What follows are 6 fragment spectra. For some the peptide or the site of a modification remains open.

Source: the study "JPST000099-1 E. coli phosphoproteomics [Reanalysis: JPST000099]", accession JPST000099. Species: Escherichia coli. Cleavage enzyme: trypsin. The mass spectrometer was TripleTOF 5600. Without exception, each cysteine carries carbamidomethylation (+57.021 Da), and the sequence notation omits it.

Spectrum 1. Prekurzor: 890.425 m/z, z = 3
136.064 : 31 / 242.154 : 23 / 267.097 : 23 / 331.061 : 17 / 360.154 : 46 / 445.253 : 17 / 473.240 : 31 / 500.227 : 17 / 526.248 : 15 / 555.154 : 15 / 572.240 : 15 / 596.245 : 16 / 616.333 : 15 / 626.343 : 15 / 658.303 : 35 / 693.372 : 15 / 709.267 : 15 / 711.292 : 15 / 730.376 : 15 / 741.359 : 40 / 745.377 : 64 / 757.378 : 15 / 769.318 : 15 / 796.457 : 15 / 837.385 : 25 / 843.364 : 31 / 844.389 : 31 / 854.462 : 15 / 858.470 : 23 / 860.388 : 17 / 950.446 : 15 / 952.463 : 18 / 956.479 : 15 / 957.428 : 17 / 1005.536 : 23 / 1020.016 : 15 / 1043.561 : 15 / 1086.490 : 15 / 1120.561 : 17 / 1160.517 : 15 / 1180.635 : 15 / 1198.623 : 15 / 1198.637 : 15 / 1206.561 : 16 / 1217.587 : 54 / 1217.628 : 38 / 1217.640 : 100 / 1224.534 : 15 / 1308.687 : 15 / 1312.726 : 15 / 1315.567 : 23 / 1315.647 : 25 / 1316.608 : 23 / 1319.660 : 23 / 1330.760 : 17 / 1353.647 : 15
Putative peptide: IQQQQDIDNGTLPDFISETAS[+79.9663]IR [40%]; or IQQQQDIDNGTLPDFISET[+79.9663]ASIR [30%]; or IQQQQDIDNGTLPDFIS[+79.9663]ETASIR [20%]
The site of the modification is ambiguous.
Peak annotations, taking the likeliest candidate:
b2 242.15
int LPDF 473.24
y4 526.25
y11++ 658.30
b6 741.36
y7-H3PO4 745.38
y7 843.36
y8-H3PO4 858.47
y9-H3PO4 1005.54
y19++ 1086.49
y10-H3PO4 1120.56
y11-H3PO4 1217.63
b11-NH3 1224.53
y11 1315.57

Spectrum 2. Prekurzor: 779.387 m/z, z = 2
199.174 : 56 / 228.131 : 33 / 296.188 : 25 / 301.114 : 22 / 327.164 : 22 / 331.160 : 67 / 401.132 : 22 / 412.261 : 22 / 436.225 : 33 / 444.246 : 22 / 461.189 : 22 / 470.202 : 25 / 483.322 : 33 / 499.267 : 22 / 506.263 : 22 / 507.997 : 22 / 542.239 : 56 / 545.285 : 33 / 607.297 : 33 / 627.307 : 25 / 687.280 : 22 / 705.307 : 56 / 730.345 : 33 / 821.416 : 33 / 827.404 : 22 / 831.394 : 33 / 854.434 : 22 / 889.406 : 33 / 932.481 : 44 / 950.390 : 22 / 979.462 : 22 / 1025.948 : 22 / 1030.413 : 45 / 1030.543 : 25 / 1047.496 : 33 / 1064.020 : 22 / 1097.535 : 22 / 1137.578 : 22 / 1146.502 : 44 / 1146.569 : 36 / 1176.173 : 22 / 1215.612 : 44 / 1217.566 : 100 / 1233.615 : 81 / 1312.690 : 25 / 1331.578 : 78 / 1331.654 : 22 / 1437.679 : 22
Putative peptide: LINAVQDVYLDS[+79.9663]K [90%]
Peak annotations:
y3-H3PO4 331.16
b4 412.26
y4-H3PO4 444.25
y5-H3PO4 607.30
y5-H2O 687.28
y7-H3PO4 821.42
y8-NH3 1030.41
y9 1146.50
y10 1217.57
y11-H3PO4 1233.62
y11 1331.58

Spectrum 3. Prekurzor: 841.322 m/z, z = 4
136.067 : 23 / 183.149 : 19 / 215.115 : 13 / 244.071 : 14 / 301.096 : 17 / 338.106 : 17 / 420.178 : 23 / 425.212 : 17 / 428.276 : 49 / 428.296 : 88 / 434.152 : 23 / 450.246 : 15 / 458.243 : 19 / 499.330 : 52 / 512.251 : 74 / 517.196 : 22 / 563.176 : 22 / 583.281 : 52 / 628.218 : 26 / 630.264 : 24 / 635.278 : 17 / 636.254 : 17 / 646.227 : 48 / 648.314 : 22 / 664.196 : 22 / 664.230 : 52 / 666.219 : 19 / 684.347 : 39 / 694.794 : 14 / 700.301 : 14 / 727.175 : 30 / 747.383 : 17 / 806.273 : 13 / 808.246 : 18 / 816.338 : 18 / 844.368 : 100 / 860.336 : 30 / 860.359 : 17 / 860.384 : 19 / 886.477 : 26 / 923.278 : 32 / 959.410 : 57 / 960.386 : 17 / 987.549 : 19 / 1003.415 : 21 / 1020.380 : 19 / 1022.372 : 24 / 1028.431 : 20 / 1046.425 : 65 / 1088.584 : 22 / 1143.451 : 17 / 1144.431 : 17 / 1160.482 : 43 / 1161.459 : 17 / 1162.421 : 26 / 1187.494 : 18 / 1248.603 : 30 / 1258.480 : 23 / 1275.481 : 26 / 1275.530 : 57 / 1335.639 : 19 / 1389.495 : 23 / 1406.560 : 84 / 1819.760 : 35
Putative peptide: CSADETPVCCCMDVGTIMDNSDCTASYSR [90%]
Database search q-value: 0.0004
Peak annotations:
b3-H2O 301.10
y3 425.21
y4 512.25
b5 563.18
y5 583.28
b6 664.23
y7 844.37
b8 860.34
y18-NH3++ 1003.42
b9 1020.38
y9 1046.43
y10-NH3 1143.45
y10 1160.48
y11-NH3 1258.48
y11 1275.48
y12-NH3 1389.50

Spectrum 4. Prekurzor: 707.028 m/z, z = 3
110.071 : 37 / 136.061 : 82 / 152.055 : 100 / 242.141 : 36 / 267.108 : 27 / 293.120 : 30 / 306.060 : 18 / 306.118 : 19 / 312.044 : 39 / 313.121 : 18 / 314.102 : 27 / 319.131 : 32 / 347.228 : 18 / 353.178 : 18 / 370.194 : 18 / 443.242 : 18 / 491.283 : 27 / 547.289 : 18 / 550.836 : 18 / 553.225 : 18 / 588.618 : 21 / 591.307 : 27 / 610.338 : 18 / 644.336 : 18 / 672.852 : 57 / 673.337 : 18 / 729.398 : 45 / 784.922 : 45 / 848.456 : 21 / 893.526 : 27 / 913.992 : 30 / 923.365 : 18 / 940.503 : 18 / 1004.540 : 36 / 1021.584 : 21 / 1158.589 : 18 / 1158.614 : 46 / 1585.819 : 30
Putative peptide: EYLQQLGEHQTTSIGSSLK [90%]
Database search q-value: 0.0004
Peak annotations:
immonium H 110.07
b2 293.12
y3 347.23
y5 491.28
y12++ 644.34
y13++ 672.85
y14++ 729.40
y16-H2O++ 848.46
y17++ 913.99
y10-NH3 1004.54
y11 1158.61
y15 1585.82

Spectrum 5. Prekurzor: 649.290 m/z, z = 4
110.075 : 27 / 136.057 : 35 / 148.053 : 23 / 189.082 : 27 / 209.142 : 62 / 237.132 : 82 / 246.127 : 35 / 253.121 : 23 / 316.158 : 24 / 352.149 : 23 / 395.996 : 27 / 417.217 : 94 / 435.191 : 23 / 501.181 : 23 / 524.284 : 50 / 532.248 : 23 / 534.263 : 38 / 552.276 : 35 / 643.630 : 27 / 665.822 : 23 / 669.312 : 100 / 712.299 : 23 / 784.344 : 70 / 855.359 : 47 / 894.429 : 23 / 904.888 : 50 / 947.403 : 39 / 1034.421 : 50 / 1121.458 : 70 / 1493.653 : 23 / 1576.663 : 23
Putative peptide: ELGIRHVDT[+79.9663]VCISSYDHDNQR [85%]; or ELGIRHVDTVCIS[+79.9663]SYDHDNQR [5%]
The site of the modification is ambiguous.
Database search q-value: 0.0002
Peak annotations, taking the likeliest candidate:
y3 417.22
y4 532.25
y5 669.31
y6 784.34
y7 947.40
y8 1034.42
y9 1121.46
y12 1493.65
y13-H3PO4 1576.66

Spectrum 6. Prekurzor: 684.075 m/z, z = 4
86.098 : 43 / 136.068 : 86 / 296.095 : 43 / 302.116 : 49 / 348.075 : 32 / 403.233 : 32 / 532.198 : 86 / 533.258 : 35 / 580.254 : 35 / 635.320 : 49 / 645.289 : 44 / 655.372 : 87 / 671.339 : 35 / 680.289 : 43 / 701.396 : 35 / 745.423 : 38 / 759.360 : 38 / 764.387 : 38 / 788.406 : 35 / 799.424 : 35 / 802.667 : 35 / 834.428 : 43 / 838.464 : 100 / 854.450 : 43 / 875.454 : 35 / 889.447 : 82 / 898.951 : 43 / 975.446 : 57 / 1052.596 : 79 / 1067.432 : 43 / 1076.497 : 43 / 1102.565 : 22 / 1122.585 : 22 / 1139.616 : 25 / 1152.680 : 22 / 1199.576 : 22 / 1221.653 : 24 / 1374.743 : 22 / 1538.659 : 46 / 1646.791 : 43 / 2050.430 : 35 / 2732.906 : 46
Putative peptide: HS[+79.9663]QVFSTAEDNQSAVTIHVLQGER [85%]
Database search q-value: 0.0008
Peak annotations:
immonium L/I 86.10
b4 532.20
y12++ 655.37
y6 701.40
y7 838.46
y16-H2O++ 889.45
y9 1052.60
b9 1067.43